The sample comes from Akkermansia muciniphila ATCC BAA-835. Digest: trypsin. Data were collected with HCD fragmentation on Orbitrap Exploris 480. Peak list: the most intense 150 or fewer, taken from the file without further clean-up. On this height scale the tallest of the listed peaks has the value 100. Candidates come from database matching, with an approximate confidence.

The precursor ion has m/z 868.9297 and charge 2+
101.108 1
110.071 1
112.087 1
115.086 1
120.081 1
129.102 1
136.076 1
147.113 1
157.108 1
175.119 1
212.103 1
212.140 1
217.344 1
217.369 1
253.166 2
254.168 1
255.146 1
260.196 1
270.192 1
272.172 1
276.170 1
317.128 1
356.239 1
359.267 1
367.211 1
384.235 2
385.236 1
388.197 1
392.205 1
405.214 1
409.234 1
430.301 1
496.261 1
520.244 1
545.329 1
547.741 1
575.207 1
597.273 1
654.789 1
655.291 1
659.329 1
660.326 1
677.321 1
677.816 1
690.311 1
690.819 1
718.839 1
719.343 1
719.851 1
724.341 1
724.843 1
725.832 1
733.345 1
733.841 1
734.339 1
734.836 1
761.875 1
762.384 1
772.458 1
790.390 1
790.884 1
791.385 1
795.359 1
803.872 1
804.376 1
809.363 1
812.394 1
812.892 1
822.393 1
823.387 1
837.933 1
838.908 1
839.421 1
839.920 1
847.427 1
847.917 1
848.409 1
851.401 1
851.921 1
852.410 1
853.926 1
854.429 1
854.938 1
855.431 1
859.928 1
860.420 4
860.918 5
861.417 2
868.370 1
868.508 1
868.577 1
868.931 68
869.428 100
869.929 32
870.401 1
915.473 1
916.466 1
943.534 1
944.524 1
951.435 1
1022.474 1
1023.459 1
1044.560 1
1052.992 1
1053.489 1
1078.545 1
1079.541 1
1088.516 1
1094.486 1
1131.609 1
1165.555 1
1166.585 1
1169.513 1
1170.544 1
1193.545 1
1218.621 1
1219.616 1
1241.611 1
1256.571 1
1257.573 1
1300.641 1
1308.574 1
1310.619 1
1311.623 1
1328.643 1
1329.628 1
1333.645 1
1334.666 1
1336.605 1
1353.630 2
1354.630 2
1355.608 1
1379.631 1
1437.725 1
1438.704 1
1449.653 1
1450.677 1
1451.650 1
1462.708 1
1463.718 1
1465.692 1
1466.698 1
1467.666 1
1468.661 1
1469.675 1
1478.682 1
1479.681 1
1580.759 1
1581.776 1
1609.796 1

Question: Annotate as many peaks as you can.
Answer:
869.428 precursor++ isotope
868.931 precursor++
869.929 precursor++ 2nd isotope
860.918 precursor-NH3++ isotope
860.420 precursor-NH3++
1353.630 y11
253.166 b2-NH3
861.417 precursor-NH3++ 2nd isotope
1354.630 y11 isotope
384.235 b3
1467.666 y12
272.172 y2
859.928 precursor-H2O++
822.393 y6
1468.661 y12 isotope
270.192 b2
1465.692 b12
915.473 b8
110.071 imm(H)
255.146 y2-NH3
1466.698 b12 isotope
1022.474 y8
175.119 y1
1328.643 b11
367.211 b3-NH3
734.339 y12++
677.321 y11++
409.234 y3
804.376 y6-H2O
496.261 y4
356.239 a3
734.836 y12++ isotope
659.329 y5
951.435 y7
385.236 b3 isotope
812.892 y13++ isotope
1469.675 y12 2nd isotope
136.076 imm(Y)
1241.611 b10
254.168 b2-NH3 isotope
803.872 y13-NH3++
1300.641 a11
724.843 b12-NH3++
812.394 y13++
733.345 b12++
1256.571 y10
1310.619 b11-H2O
724.341 b12-H2O++
112.087 imm(R-NH3)
157.108 y1-H2O
120.081 imm(F)
1078.545 b9
1079.541 b9 isotope
392.205 y3-NH3
212.103 int(NP)
725.832 y12-NH3++
1449.653 y12-H2O
1336.605 y11-NH3
1257.573 y10 isotope
660.326 y5 isotope
733.841 b12++ isotope
1311.623 b11-H2O isotope

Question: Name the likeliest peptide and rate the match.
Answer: LRNPSFAEYYSHPR (99%)
Likely co-fragmented peptide: KFEDSSTGNGAVDAVIK (2+, m/z 869.44): y1 147.113, y2 260.196, b2 276.170, y3 359.267, b3 405.214, b4 520.244, y5 545.329, y8 772.458, b7 795.359, b11 1094.486, y12 1131.609, b12 1193.545, b13 1308.574, y15 1462.708, b15 1478.682